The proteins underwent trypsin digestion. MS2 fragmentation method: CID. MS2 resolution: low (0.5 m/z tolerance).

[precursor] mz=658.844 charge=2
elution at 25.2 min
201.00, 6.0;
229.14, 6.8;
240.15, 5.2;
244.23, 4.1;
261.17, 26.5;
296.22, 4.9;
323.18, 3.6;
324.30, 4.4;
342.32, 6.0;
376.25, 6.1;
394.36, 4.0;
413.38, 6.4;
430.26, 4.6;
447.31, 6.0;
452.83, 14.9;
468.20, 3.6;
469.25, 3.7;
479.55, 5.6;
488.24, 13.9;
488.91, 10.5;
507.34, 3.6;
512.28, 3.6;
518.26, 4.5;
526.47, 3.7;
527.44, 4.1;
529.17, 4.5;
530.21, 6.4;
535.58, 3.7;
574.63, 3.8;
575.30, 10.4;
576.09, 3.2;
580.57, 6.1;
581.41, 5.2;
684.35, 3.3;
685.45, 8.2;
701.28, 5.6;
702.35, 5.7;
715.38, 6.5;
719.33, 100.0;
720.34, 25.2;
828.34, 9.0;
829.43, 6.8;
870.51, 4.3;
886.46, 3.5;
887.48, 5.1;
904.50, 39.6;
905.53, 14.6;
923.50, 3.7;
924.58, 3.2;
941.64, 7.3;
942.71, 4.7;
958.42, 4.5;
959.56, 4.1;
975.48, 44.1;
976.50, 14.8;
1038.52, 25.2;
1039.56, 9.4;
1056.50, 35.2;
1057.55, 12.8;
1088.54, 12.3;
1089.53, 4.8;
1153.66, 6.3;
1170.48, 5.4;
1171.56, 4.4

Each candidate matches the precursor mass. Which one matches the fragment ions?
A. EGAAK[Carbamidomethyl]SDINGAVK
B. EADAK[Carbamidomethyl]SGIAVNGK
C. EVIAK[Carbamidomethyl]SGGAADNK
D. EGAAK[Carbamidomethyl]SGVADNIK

Candidate C, EVIAK[Carbamidomethyl]SGGAADNK. A count of matched b and y ions gives 4 for A, 4 for B, 20 for C and 6 for D.

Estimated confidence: 0.90
Peak identities: 719.33 is y8 | 975.48 is y10 | 904.50 is y9 | 1056.50 is b11 | 261.17 is y2 | 720.34 is y8 13C | 1038.52 is b11-18 | 452.83 is y9^2 | 976.50 is y10 13C | 905.53 is y9 13C | 488.24 is y10^2 | 1057.55 is b11 13C | 1088.54 is y11 | 575.30 is y6 | 685.45 is b6 | 941.64 is b10 | 229.14 is b2 | 413.38 is b4 | 1153.66 is b12-17 | 376.25 is y3 | 342.32 is b3 | 447.31 is y4 | 702.35 is y8-17 | 701.28 is y8-18 | 887.48 is y9-17 | 1089.53 is y11 13C | 942.71 is b10 13C | 430.26 is y4-17 | 518.26 is y5 | 958.42 is y10-17 | 324.30 is b3-18 | 870.51 is b9 | 244.23 is y2-17 | 923.50 is b10-18 | 886.46 is y9-18